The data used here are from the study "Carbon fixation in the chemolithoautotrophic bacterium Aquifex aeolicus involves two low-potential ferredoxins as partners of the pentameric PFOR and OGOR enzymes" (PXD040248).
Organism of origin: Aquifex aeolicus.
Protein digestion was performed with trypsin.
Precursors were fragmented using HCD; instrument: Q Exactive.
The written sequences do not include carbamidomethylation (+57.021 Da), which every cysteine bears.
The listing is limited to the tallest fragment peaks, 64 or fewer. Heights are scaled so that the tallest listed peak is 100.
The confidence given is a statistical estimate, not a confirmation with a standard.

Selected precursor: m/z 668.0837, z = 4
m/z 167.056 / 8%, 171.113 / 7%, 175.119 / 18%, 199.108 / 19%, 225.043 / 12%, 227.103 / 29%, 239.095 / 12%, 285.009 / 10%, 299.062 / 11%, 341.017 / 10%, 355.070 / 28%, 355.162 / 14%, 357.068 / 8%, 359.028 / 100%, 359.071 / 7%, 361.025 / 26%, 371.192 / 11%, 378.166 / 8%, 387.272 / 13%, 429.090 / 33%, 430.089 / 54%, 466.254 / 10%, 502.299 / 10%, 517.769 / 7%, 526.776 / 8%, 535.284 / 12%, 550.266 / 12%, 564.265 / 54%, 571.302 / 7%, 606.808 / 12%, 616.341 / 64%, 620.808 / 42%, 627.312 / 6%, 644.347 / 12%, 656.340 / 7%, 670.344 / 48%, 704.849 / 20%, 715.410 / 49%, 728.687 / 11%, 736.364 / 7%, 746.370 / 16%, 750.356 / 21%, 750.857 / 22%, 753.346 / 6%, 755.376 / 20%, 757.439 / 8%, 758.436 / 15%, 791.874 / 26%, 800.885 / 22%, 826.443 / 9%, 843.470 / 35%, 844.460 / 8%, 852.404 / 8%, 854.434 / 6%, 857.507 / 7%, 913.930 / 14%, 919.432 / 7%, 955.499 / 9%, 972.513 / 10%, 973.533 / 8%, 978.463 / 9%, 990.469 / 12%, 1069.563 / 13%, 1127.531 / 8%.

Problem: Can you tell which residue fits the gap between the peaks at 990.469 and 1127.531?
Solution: Subtraction gives 137.062, which matches the residue mass of histidine (H) (137.059).

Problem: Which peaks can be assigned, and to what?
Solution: 175.12 (y1); 387.27 (y3); 502.30 (y4); 616.34 (y5); 715.41 (y6); 843.47 (y7); 972.51 (y8); 1069.56 (y9); 535.28 (y9 2+); 919.43 (b8); 990.47 (b9); 1127.53 (b10); 564.27 (b10 2+); 620.81 (b11 2+); 670.34 (b12 2+); 750.36 (b13 2+); 800.89 (b14 2+); 913.93 (b16 2+); 826.44 (y7-NH3); 526.78 (y9-NH3 2+); 791.87 (b14-H2O 2+); 171.11 (internal-TP-CO); 199.11 (internal-TP); 227.10 (internal-PE); 355.16 (internal-PEQ); 750.86 (b13 2+ isotope)

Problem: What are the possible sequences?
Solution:
1. VRGFTQDDAHIVCTPEQVNDVIR: 99%